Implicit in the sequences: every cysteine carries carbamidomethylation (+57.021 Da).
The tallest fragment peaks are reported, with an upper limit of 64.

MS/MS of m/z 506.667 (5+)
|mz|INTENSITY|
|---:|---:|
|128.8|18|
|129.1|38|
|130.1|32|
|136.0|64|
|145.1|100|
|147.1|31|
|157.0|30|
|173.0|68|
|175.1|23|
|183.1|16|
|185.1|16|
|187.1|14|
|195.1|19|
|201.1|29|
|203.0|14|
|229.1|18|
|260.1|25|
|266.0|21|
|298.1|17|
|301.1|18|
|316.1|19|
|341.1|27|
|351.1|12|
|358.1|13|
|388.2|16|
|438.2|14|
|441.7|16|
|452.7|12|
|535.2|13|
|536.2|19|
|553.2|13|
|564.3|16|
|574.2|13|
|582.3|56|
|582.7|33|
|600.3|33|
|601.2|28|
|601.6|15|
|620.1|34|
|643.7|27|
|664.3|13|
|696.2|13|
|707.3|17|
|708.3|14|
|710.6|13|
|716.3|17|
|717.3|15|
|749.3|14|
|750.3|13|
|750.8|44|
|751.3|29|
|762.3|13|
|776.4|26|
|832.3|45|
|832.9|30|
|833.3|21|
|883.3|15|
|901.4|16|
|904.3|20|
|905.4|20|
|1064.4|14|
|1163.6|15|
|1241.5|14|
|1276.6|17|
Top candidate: TALDSLAGHYSSYPNRPVPDKLK
Assignment confidence: secure, 99%
Share of listed intensity explained: 39%
Bond coverage: 13 of 22
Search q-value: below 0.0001
Protein's organism: Trichodesmium erythraeum
Precursor neutral mass: 2528.299 Da
Residues the ladder does not order: T1-A2, L3-D4, S5-A7, P14-V18, P19-D20
Identified fragments: y1 at 147.1, y2 at 260.1, y3 at 388.2, y5 at 600.3, y10 at 1163.6, y10++ at 582.7, y11++ at 664.3, y12++ at 707.3, y13++ at 750.8, y14++ at 832.3, y15++ at 901.4, y16+++ at 620.1, y19+++ at 710.6, b2 at 173.0, a2 at 145.1, b6++ or y5++ at 301.1, imm. Y at 136.0

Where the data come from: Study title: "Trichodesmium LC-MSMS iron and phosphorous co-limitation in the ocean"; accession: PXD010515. The origin of the sample is Trichodesmium erythraeum IMS101. Sample details: strain: IMS101. Digested with trypsin. The instrument was Orbitrap Fusion. MS2 resolution: low (0.5 m/z tolerance).